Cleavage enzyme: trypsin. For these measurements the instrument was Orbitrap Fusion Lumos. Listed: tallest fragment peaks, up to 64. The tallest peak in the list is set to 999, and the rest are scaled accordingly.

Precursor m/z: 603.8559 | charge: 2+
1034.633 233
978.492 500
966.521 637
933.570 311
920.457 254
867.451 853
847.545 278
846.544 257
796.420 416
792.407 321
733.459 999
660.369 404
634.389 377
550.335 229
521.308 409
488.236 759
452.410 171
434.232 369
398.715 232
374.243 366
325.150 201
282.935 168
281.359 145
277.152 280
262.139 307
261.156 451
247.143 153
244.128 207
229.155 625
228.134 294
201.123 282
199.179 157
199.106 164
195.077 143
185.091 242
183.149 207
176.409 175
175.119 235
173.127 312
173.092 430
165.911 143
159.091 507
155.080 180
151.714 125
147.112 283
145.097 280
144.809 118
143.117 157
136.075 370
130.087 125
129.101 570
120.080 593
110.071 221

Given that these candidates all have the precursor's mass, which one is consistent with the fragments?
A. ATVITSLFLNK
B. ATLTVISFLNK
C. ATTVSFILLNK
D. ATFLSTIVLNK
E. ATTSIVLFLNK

Candidate E. Matched b and y ion counts: 7 for A, 6 for B, 6 for C, 5 for D and 10 for E.

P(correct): 0.99
Peak labels:
120.080  imm. F
129.101  y1-H2O
130.087  y1-NH3
145.097  a2
147.112  y1
155.080  b2-H2O
173.092  b2
244.128  y2-NH3
261.156  y2
374.243  y3
521.308  y4
634.389  y5
733.459  y6
846.544  y7
847.545  y7+i
933.570  y8
1034.633  y9